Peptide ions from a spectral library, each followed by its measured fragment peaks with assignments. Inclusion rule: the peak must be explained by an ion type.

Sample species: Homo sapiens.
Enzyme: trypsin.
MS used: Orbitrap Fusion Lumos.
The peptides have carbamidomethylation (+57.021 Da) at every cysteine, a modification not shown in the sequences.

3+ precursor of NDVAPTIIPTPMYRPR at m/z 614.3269
171.1123 8 int(VA);
175.1183 7 y1+;
181.0966 12 int(PT-H2O);
199.1071 16 int(PT);
202.0817 14 a2+;
212.0665 4 b2-H2O+;
215.1384 5 int(TI);
230.0765 70 b2+;
270.1447 6 int(APT);
272.1716 9 y2+;
294.1809 25 int(PTI-H2O);
301.1506 7 a3+;
311.1353 4 b3-H2O+;
312.1195 8 b3-NH3+;
312.1913 28 int(PTI);
329.1451 70 b3+;
383.2287 8 int(APTI);
400.1818 8 b4+;
410.2185 7 y6++;
425.2762 9 int(PTII);
509.2683 33 y8++;
565.8090 16 y9++;
622.3494 9 y10++;
622.8515 10 y10++ isotope;
672.8761 15 y11++;
721.4014 100 y12++;
756.9188 41 y13++;
806.4533 16 y14++;
819.4266 11 y6+;
1000.5001 24 y8-NH3+;
1017.5258 84 y8+;
1130.6063 9 y9+
Posterior probability: 99%

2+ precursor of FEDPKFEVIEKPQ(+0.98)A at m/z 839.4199
201.0873 16 y2-H2O+;
249.1228 16 a2+;
277.1177 14 b2+;
316.1501 100 y3+;
341.1812 9 int(DPK);
355.1990 13 int(EKP);
392.1440 13 b3+;
444.2448 15 y4+;
643.8543 12 y11++;
830.4086 11 prec-H2O++;
893.4040 12 b7+;
992.4699 15 b8+;
1061.5400 15 y9+;
1234.5891 13 b10+;
1362.6907 14 b11+
Posterior probability: 95%

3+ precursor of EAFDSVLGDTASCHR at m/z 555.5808
173.0913 34 a2+;
175.1179 23 y1+;
183.0756 11 b2-H2O+;
201.0859 22 b2+;
452.1901 16 y8++;
508.7312 50 y9++;
559.2401 30 y4+;
601.7771 8 y11++;
630.2724 21 y5+;
731.3248 29 y6+;
846.3517 12 y7+;
885.3676 12 y8-H2O+;
903.3716 100 y8+;
1016.4547 46 y9+
Posterior probability: 99%